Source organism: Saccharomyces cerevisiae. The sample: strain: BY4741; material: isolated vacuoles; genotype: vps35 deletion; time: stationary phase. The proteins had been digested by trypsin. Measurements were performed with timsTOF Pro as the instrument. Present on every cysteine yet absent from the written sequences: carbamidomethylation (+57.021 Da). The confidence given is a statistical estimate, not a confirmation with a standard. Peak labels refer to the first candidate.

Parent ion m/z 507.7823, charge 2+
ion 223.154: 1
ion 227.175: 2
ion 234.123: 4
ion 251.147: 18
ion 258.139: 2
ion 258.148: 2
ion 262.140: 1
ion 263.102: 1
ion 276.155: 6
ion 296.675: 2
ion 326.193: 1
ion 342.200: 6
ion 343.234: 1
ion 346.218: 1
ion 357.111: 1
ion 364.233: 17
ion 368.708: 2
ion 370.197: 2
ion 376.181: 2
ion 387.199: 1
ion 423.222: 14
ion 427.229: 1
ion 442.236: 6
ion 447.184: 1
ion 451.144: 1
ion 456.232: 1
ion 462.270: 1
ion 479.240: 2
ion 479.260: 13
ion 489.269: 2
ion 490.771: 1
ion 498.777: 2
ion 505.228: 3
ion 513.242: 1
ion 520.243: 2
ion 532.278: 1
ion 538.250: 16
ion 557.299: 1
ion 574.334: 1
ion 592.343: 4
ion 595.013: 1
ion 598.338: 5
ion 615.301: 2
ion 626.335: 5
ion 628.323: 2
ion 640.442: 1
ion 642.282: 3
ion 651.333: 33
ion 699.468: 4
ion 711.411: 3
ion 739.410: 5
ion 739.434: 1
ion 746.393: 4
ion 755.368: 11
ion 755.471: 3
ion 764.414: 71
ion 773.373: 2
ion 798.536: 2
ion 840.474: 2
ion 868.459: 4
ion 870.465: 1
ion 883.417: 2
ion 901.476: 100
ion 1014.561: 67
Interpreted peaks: [(276.155, "y2"), (423.222, "y3"), (538.250, "y4"), (651.333, "y5"), (764.414, "y6"), (901.476, "y7"), (251.147, "b2"), (364.233, "b3"), (592.343, "b5"), (296.675, "b5^2+"), (739.410, "b6"), (868.459, "b7"), (520.243, "y4-H2O"), (442.236, "y7-H2O^2+"), (574.334, "b5-H2O"), (223.154, "a2"), (498.777, "precursor-H2O^2+"), (1014.561, "precursor"), (227.175, "internal LL"), (263.102, "internal DF"), (342.200, "internal LLD"), (479.260, "internal HLLD"), (489.269, "internal LLDF"), (505.228, "internal LDFE")]
Top candidate: IHLLDFEK 99%
Modified residues: none; Calculated monoisotopic mass: 1013.5546 Da; Matched intensity: 81%; Bond coverage: 7 of 7; Taxon: Saccharomyces cerevisiae